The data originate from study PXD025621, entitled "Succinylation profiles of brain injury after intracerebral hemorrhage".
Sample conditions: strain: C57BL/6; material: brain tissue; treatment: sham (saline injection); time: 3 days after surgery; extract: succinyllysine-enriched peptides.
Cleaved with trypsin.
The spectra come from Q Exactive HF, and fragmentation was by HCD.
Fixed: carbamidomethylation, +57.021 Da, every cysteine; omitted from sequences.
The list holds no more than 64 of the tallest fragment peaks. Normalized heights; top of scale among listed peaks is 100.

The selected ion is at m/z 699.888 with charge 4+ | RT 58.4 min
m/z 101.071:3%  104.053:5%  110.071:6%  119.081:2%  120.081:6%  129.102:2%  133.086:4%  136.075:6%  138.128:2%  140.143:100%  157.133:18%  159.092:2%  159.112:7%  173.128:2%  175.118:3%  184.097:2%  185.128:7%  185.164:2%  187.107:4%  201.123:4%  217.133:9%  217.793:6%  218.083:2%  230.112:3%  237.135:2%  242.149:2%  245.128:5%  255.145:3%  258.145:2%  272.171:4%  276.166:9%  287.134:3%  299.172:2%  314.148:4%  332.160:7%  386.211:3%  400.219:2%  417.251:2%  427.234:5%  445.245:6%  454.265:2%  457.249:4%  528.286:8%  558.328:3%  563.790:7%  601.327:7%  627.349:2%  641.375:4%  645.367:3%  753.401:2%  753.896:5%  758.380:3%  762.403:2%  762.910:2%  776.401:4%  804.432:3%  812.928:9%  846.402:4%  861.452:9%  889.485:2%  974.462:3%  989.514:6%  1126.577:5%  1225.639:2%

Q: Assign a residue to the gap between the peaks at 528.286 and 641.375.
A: gap=113.089; residue=leucine or isoleucine (L/I); residue mass=113.084

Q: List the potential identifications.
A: ALPFSLISMLVTQGLVHQGYLAANPR
P(correct): 99%

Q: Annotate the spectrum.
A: a2+ 157.133, y15++ 812.928, y8+ 861.452, y5+ 528.286, internal PFS 332.160, b2+ 185.128, y10++ 563.790, imm H 110.071, internal LPFS 445.245, imm F 120.081, y9+ 989.514, imm Y 136.075, imm M 104.053, y14-NH3++ 753.896, y10+ 1126.577, y4+ 457.249, y2+ 272.171, internal PFS-H2O 314.148, y6+ 641.375, y1+ 175.118, imm Q 101.071, internal PFSLI 558.328, y2-NH3+ 255.145, internal TQG 287.134, y7+ 804.432, y3+ 386.211, internal TQGL 400.219, y14++ M+1 762.910, y11+ 1225.639, internal QGL 299.172, y14++ 762.403

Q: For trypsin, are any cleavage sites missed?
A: None.

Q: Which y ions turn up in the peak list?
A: y1, y2, y3, y4, y5, y6, y7, y8, y9, y10, y11, y14 and y15.

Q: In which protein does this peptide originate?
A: OCIA domain-containing protein 2 (Ociad2, Q9D8W7), residues 55 to 80.

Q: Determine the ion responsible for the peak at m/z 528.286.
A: You are looking at y5+ at m/z 528.286, which corresponds to the last 5 residues (AANPR), charge 1+.